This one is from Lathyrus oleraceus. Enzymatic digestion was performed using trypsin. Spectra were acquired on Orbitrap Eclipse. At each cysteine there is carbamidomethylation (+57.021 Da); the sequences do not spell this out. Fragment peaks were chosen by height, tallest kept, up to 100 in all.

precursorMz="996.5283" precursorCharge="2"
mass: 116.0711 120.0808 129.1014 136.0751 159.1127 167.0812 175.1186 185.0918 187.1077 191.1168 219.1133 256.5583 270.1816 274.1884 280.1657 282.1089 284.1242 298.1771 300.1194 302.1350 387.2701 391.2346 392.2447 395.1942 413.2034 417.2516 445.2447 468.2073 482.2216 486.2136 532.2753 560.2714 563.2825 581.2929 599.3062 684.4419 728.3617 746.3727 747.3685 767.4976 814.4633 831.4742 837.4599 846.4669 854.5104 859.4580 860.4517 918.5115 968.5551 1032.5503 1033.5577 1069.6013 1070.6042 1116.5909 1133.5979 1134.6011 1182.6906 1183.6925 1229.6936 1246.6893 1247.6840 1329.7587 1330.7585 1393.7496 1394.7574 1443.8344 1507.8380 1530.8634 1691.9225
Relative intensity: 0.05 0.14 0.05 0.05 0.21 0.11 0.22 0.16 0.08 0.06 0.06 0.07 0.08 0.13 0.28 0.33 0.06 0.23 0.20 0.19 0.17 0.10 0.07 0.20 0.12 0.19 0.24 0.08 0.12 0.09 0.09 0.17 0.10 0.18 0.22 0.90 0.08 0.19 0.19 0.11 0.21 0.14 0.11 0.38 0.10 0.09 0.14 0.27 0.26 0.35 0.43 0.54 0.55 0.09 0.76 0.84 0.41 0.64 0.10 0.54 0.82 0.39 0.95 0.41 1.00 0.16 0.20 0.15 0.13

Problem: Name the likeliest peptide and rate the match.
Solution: SVDPSLFLTNSM(+15.99)PSLLVR (prob. 0.99)

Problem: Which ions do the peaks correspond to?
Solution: y6 = 684.4419; y10 isotope = 1134.6011; y11 isotope = 1247.6840; y10 = 1133.5979; y10-CH4SO isotope = 1070.6042; y11 = 1246.6893; y10-CH4SO = 1069.6013; y9 isotope = 1033.5577; y11-CH4SO = 1182.6906; y12 = 1393.7496; y12-CH4SO = 1329.7587; y9 = 1032.5503; internal DPS-H2O = 282.1089; internal PSL-H2O = 280.1657; y8 = 918.5115; y9-CH4SO = 968.5551; internal PSLF = 445.2447; internal PSL = 298.1771; b6 = 599.3062; y1 = 175.1186; a2 = 159.1127; internal DPS = 300.1194; b7 = 746.3727; b3 = 302.1350; b6-H2O = 581.2929; y3 = 387.2701; y7 = 831.4742; Imm-F = 120.0808; y2 = 274.1884; internal DPSL = 413.2034; y15-NH3^2+ = 837.4599; y8-CH4SO = 854.5104; b5 = 486.2136; b8 = 859.4580; b7-H2O = 728.3617; b5-H2O = 468.2073; b2 = 187.1077; b3-H2O = 284.1242